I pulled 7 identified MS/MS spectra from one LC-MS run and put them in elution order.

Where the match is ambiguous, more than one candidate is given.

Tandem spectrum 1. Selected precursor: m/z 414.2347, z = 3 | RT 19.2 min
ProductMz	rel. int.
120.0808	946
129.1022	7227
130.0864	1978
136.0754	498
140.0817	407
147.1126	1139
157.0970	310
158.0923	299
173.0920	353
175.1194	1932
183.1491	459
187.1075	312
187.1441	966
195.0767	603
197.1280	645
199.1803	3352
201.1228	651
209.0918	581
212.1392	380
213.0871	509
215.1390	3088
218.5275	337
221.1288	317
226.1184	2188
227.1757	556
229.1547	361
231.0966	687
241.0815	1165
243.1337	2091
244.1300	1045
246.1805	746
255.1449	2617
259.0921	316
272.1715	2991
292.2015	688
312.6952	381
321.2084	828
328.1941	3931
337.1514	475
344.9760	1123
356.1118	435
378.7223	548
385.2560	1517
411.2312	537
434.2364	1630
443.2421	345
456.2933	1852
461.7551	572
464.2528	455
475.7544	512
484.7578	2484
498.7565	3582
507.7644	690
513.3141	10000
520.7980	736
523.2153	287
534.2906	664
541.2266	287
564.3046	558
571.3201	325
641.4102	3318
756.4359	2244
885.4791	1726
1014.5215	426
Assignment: ILEEDKGALPR
Confidence: 99%
Annotated peaks:
mz,ion
513.3141,y5
498.7565,y9-H2O^2+
199.1803,a2
641.4102,y6
215.1390,internal LE-CO
272.1715,y2
255.1449,y2-NH3
756.4359,y7
243.1337,internal LE
175.1194,y1
456.2933,y4
885.4791,y8
434.2364,y8-H2O^2+
385.2560,y3
241.0815,internal EE-H2O
244.1300,internal DK
321.2084,y6^2+
507.7644,y9^2+
231.0966,internal EE-CO
564.3046,y10^2+
227.1757,b2
378.7223,y7^2+
1014.5215,y9
312.6952,y6-NH3^2+
443.2421,y8^2+
259.0921,internal EE
158.0923,y1-NH3

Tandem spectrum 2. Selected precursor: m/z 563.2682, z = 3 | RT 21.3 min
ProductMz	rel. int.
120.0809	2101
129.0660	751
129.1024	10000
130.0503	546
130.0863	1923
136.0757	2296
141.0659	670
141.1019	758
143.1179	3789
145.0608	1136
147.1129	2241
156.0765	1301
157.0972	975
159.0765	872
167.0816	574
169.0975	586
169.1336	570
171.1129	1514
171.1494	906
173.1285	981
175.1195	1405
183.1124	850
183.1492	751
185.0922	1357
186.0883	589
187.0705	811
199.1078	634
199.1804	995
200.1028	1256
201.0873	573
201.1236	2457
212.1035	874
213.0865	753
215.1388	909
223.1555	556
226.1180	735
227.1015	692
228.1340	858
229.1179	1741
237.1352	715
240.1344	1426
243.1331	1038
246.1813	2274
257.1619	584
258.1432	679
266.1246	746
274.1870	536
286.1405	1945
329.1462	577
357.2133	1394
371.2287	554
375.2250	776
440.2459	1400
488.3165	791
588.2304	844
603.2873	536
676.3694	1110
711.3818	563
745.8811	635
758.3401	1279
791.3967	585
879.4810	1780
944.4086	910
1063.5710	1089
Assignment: SGTTVHQDADGMIEVK
Confidence: 90%
Annotated peaks:
mz,ion
129.1024,y1-H2O
246.1813,y2
147.1129,y1
130.0863,y1-NH3
357.2133,y3-H2O
145.0608,b2
676.3694,y6
375.2250,y3
791.3967,y7
329.1462,b4-H2O

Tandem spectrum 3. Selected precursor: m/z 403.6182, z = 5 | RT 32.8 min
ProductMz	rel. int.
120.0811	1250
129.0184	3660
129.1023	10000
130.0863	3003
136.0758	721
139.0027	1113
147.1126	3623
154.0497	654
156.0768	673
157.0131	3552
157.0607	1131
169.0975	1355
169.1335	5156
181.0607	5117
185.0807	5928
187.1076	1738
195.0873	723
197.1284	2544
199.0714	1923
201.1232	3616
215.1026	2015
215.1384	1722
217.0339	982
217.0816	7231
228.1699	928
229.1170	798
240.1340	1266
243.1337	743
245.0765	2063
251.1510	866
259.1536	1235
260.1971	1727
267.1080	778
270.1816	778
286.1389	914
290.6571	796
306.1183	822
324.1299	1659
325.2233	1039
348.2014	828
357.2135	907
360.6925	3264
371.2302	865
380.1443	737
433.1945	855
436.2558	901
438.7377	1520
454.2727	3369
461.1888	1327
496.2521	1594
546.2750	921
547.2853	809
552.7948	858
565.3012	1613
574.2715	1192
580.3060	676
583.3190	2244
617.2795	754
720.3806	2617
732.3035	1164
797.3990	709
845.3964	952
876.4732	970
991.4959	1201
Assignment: VDEPVKEILDGVHEGHIK
Confidence: 99%
Annotated peaks:
mz,ion
129.1023,y1-H2O
147.1126,y1
454.2727,y4
360.6925,y6^2+
130.0863,y1-NH3
720.3806,y6
583.3190,y5
215.1026,b2
187.1076,a2
260.1971,y2
324.1299,internal HEG
496.2521,y9^2+
438.7377,y8^2+
461.1888,internal HEGH
991.4959,y9
325.2233,internal PVK
876.4732,y8
286.1389,internal LDG
357.2135,internal VKE
371.2302,internal KEI
552.7948,y10^2+
306.1183,internal HEG-H2O
797.3990,b7

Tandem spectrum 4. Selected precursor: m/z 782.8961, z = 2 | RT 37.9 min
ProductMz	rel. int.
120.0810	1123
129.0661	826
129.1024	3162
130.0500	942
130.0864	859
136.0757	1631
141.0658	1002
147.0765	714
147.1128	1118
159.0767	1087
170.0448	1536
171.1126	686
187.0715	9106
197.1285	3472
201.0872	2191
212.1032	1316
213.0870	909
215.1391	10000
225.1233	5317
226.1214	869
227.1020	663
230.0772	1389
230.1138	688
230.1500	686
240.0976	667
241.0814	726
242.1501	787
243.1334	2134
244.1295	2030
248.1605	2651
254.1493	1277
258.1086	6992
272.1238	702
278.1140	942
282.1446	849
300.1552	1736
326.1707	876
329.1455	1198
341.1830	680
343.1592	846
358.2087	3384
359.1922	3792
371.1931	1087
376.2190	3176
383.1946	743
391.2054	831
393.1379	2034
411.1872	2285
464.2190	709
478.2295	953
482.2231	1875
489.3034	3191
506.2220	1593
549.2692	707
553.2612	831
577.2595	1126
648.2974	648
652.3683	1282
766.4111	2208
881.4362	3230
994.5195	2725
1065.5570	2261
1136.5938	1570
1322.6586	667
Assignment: ELGEAALDNYIQTK
Confidence: 99%
Annotated peaks:
mz,ion
215.1391,a2
187.0715,internal GE
258.1086,internal GEA
225.1233,b2-H2O
359.1922,y3-NH3
358.2087,y3-H2O
881.4362,y7
489.3034,y4
376.2190,y3
129.1024,y1-H2O
994.5195,y8
248.1605,y2
411.1872,b4-H2O
1065.5570,y9
766.4111,y6
201.0872,internal EA
243.1334,b2
393.1379,internal DNY
482.2231,b5-H2O
300.1552,b3
136.0757,imm. Y
506.2220,internal LDNY
1136.5938,y10
230.0772,internal DN
212.1032,internal QT-H2O
652.3683,y5
329.1455,internal GEAA
147.1128,y1
159.0767,internal GE-CO
371.1931,internal LGEA
278.1140,internal NY
130.0864,y1-NH3
282.1446,b3-H2O
343.1592,internal LDN
553.2612,b6-H2O
242.1501,internal IQ
272.1238,internal EAA
230.1138,internal QT
171.1126,internal LG
230.1500,y2-H2O
240.0976,internal GEA-H2O
1322.6586,y12

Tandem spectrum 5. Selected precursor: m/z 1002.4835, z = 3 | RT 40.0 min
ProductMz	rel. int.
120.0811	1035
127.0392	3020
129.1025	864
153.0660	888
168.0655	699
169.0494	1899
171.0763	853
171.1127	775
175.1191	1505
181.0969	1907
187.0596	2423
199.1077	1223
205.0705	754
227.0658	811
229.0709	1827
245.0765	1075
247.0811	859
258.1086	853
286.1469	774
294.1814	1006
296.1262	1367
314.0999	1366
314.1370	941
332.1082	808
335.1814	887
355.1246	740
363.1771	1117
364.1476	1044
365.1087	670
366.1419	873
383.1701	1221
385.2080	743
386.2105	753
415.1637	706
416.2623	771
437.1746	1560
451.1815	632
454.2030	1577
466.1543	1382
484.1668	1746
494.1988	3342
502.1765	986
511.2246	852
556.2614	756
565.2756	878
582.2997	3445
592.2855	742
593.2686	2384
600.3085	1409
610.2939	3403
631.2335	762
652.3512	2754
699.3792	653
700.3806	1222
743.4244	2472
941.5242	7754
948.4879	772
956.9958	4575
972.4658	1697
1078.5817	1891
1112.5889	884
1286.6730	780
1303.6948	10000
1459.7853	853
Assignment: EDSSTFDPTLPGGGNAGVPGAHPTPMVLQR
Confidence: 90%
Annotated peaks:
mz,ion
1303.6948,y12
941.5242,y8
956.9958,y20^2+
652.3512,y12^2+
743.4244,y6
181.0969,internal PT-H2O
1078.5817,y9
454.2030,internal PGGGNA
175.1191,y1
296.1262,internal DPT-H2O
314.0999,b3-H2O
199.1077,internal PT
383.1701,internal PGGGN
363.1771,internal PGAH
245.0765,b2
364.1476,internal TFD
120.0811,imm. F
502.1765,b5-H2O
314.1370,internal DPT
1112.5889,y23^2+
1459.7853,y14
227.0658,b2-H2O
332.1082,b3
1286.6730,y12-NH3
171.1127,internal PT-CO
948.4879,y20-NH3^2+
416.2623,y3
451.1815,internal STFD

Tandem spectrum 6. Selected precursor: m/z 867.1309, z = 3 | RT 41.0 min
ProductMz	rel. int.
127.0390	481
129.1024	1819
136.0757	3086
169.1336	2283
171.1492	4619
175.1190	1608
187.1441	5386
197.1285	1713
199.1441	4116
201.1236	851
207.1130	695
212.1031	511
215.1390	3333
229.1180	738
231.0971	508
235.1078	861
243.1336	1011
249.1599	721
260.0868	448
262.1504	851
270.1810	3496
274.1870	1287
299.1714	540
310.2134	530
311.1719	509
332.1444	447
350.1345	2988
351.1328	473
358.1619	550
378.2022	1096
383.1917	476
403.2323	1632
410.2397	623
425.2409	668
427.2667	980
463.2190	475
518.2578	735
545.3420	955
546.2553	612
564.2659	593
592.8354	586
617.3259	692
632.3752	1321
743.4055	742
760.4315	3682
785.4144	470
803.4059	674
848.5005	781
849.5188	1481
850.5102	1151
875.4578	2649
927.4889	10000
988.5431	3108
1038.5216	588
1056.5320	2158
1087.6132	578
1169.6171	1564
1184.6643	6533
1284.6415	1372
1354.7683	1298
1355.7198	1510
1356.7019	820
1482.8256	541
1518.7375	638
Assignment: VVAMTESGDVKQGLPVLDQSGLISR
Confidence: 99%
Annotated peaks:
mz,ion
1184.6643,y11
171.1492,a2
199.1441,b2
760.4315,y7
270.1810,b3
988.5431,y9
875.4578,y8
169.1336,internal PV-CO
1056.5320,b21^2+
197.1285,internal PV
175.1190,y1
1169.6171,b23^2+
632.3752,y6
1354.7683,y13
427.2667,internal KQGL
545.3420,y5
201.1236,internal IS
262.1504,y2
743.4055,y7-NH3
229.1180,internal LD
425.2409,internal PVLD
592.8354,y11^2+
1087.6132,y10
1482.8256,y14
299.1714,internal QGL
310.2134,internal LPV
231.0971,internal TE
260.0868,internal SGD

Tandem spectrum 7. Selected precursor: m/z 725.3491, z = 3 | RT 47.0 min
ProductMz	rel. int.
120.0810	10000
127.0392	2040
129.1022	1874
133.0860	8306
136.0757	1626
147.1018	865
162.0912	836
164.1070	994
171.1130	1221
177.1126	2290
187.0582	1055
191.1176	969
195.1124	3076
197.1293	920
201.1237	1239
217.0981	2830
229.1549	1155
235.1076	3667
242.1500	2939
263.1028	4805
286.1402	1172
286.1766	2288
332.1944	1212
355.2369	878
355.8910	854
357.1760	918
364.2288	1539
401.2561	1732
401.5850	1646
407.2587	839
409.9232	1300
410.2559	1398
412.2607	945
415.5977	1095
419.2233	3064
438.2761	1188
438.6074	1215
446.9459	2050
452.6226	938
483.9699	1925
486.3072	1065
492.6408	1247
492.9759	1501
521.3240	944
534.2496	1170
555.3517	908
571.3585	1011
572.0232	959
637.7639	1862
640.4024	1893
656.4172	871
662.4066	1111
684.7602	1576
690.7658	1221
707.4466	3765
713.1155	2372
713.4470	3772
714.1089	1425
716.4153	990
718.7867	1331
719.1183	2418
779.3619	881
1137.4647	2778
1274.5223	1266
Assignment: FDLGALLGLHGESSQDDSGQK
Confidence: 90%
Annotated peaks:
mz,ion
120.0810,imm. F
263.1028,b2
235.1076,a2
419.2233,y4
242.1500,internal LGA
1137.4647,y11
129.1022,y1-H2O
637.7639,y12^2+
1274.5223,y12
332.1944,y3
286.1402,internal DLG
534.2496,y5
357.1760,internal DLGA
779.3619,y15^2+

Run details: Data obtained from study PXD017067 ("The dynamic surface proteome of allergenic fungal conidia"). Live conidia washed in ammonium bicarbonate, shaved with trypsin for 5 min, filtered and dried; secreted proteins purified by C4 SPE and digested. Nano-RSLC C18 reversed-phase, Q Exactive Plus/HF, positive mode, Top10 DDA with HCD. Recorded for this sample: organism: Alternaria alternata; material: resting conidia. Proteins were proteolysed with trypsin.